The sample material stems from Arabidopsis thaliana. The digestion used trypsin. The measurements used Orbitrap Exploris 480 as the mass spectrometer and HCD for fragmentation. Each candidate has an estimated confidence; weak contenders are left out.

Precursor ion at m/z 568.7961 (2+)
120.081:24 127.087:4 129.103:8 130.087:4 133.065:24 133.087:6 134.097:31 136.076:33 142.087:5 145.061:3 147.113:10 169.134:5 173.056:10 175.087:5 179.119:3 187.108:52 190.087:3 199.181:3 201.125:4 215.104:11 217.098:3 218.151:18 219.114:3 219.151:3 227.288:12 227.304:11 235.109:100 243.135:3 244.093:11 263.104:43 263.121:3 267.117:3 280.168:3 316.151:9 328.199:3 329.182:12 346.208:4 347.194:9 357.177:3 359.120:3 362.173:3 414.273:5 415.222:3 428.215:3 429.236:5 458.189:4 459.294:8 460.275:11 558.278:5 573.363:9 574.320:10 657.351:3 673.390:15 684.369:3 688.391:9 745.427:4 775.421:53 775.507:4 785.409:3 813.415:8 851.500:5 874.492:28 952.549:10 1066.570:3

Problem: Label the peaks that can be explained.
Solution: 147.113: y1 | 218.151: y2 | 347.194: y3 | 460.275: y4 | 573.363: y5 | 688.391: y6 | 775.421: y7 | 874.492: y8 | 263.104: b2 | 362.173: b3 | 129.103: y1-H2O | 130.087: y1-NH3 | 201.125: y2-NH3 | 329.182: y3-H2O | 429.236: y8-NH3^2 | 235.109: a2 | 187.108: internal VS | 243.135: internal LE | 316.151: internal SDI | 415.222: internal VSDI | 120.081: F immonium

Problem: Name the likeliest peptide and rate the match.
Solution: DFVSDILEAK [very high, 99%]

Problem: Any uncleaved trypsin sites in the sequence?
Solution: No.

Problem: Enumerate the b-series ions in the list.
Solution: b2 and b3.

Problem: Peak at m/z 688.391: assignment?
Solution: What appears at m/z 688.391 is y6, namely the last 6 residues (DILEAK), charge 1+.

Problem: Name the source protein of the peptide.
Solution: Similarity to heat shock protein (Q9FND5), residues 2262 to 2271; it is shared, with other genes numbering 5.